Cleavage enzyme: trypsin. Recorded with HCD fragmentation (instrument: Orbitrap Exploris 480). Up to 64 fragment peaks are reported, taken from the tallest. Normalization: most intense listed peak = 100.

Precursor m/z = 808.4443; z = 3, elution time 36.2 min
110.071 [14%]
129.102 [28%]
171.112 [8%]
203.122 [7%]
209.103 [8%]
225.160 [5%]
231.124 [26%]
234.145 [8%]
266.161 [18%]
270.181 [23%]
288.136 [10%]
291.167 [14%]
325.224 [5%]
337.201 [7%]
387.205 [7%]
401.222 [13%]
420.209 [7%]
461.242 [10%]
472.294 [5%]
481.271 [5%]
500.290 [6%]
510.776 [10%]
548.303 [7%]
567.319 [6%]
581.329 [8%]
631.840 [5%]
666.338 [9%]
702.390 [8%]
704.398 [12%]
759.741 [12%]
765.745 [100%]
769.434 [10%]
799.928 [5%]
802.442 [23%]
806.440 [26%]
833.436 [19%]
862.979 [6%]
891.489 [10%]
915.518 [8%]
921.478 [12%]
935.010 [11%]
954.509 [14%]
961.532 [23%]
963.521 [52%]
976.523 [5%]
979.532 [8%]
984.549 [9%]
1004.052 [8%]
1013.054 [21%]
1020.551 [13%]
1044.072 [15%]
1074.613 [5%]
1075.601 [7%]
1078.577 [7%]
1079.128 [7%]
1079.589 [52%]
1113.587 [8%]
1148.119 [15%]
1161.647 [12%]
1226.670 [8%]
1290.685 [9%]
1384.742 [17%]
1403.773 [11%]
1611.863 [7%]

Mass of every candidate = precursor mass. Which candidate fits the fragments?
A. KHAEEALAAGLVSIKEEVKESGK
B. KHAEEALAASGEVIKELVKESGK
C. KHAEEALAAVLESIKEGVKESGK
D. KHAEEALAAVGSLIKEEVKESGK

It's C: KHAEEALAAVLESIKEGVKESGK.

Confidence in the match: 99%
Assignments: y3 at 291.167; y4 at 420.209; y5 at 548.303; y7 at 704.398; y8 at 833.436; y9 at 961.532; y9 2+ at 481.271; y10 at 1074.613; y11 at 1161.647; y11 2+ at 581.329; y12 at 1290.685; y13 at 1403.773; y13 2+ at 702.390; y19 2+ at 979.532; y20 2+ at 1044.072; y21 2+ at 1079.589; y22 2+ at 1148.119; y22 3+ at 765.745; b2 at 266.161; b3 at 337.201; b9 at 921.478; b9 2+ at 461.242; b10 at 1020.551; b10 2+ at 510.776; b11 2+ at 567.319; b12 2+ at 631.840; y1-H2O at 129.102; prec-H2O 3+ at 802.442; int(HA) at 209.103; Imm-H at 110.071
Probably co-isolated: IGVMVGSGIGGLGTLESQHATLLSK, 3+, precursor 809.11. Ions: b2 at 171.112; y2 at 234.145; b3 at 270.181; b4 at 401.222; b5 at 500.290; y9 at 984.549; y10 at 1113.587; y11 at 1226.670; y13 at 1384.742; y16 at 1611.863